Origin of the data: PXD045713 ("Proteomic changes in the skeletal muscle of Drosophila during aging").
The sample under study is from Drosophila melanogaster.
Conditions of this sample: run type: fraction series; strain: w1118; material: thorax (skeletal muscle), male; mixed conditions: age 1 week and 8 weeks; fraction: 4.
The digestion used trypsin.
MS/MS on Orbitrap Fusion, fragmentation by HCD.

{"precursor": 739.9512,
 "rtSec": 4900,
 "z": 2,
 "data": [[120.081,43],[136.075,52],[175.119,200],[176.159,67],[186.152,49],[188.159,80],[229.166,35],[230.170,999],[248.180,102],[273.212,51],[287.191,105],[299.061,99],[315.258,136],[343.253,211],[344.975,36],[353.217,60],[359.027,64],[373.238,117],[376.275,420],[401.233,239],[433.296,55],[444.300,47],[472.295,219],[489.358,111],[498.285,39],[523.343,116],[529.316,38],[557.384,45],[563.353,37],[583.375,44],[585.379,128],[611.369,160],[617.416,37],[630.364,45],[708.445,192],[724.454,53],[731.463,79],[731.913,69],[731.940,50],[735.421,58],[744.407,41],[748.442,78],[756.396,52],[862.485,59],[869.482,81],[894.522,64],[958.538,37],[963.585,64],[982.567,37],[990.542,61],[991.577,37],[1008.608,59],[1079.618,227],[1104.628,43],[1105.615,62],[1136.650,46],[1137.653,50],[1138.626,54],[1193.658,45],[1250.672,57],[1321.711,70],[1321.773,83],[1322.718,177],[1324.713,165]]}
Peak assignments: y1 +K(tmt) (376.28) | y2 +L (489.36) | y3 +Q (617.42) | y4 +N (731.46) | y5 +Y (894.52) | y7 +EL (1136.65) | b1 +(tmt)-L (343.25) | b2 +E (472.30) | b3 +L (585.38) | b4 +Y (748.44) | b5 +N (862.49) | b6 +Q (990.54) | a1 (315.26) | a2 (444.30) | a3 (557.38) | Y immonium (136.08) | intact tag (230.17) | y7 isotope (1137.65)
Proposed sequence: (tmt)-LELYNQLK(tmt)
P(correct): 0.99
Formula: C63[13C]8H117N13[15N]2O18
Theoretical neutral mass: 1477.8910 Da
Precursor error: -2.1 ppm
Matched intensity: 43%
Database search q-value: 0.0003
Neutral mass: 1477.888 Da